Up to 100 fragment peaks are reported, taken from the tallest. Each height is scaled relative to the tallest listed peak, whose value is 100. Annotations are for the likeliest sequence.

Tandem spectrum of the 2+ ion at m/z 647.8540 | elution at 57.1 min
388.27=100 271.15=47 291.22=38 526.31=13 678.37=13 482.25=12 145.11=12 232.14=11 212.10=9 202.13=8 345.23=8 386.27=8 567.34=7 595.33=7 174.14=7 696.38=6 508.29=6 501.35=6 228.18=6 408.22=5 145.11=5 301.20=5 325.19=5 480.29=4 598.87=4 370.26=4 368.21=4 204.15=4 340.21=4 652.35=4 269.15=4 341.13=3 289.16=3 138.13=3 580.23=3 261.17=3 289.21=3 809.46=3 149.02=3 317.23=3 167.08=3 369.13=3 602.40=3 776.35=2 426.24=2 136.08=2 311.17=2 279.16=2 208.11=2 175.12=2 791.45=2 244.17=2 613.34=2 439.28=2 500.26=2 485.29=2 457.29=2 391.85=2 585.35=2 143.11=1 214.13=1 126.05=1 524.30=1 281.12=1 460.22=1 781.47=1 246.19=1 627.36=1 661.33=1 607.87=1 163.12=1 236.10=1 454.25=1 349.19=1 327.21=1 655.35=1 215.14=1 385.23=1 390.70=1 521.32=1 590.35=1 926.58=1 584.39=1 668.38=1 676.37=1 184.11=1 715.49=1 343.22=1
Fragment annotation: 291.22 (y1 +K[+144.1021]) | 388.27 (y2 +P) | 501.35 (y3 +L) | 602.40 (y4 +T) | 715.49 (y5 +L) | 926.58 (y7 +PN) | 202.13 (b1 +[+144.1021]-G) | 369.13 (b2 +S[+79.9663]) | 580.23 (b4 +PN) | 370.26 (y2-H2O) | 584.39 (y4-H2O) | 271.15 (b2-H3PO4) | 368.21 (b3-H3PO4) | 482.25 (b4-H3PO4) | 595.33 (b5-H3PO4) | 696.38 (b6-H3PO4) | 776.35 (b6-H2O) | 809.46 (b7-H3PO4) | 174.14 (a1) | 341.13 (a2) | 598.87 (precursor-H3PO4++) | 184.11 (PN-CO internal) | 212.10 (PN internal) | 215.14 (LT internal) | 325.19 (PNL internal) | 426.24 (PNLT internal)
Match: [+144.1021]-GS[+79.9663]PNLTLPK[+144.1021] (almost certain)
Mods: an iTRAQ 4-plex tag on the N-terminus, phosphorylation on S2 and an iTRAQ 4-plex tag on K9
Molecular formula: C49[13C]6H96N13[15N]2O18P
Theoretical neutral mass: 1293.6937 Da
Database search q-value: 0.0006
From protein: Tyrosine-protein phosphatase non-receptor type 13 (PTPN13, Q12923)
Protein positions: 2031-2039
Organism: Homo sapiens
Observed mass: 1293.693 Da
Order not fixed by the main ion series: P3-N4

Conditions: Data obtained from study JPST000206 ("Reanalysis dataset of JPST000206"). Sample species: Homo sapiens. Sample conditions: strain: HCT116; material: cells; extract: IMAC phosphopeptide enrichment; itraq mix: metastatic clone (116, 117) and non-metastatic parent clone (114, 115). enzyme=trypsin. Data were collected on LTQ Orbitrap Velos.